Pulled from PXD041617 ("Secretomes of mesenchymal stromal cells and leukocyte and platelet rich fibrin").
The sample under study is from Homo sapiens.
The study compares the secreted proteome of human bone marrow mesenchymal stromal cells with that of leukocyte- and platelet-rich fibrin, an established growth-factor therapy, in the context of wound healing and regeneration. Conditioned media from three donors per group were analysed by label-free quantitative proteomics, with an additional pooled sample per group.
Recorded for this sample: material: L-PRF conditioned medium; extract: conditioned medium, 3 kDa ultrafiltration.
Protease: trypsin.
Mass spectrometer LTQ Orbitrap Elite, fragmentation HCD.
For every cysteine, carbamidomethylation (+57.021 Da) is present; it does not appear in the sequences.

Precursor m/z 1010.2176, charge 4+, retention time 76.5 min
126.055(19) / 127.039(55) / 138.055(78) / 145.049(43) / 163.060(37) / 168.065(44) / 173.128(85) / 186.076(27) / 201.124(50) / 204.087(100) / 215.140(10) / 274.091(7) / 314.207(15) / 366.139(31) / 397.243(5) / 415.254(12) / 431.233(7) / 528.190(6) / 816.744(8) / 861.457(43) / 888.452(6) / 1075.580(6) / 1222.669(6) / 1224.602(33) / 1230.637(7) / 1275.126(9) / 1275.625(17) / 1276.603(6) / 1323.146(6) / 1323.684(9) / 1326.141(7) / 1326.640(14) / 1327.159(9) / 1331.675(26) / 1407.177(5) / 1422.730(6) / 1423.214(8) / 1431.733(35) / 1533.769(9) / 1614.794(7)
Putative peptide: not identified
Neutral mass: 4036.841 Da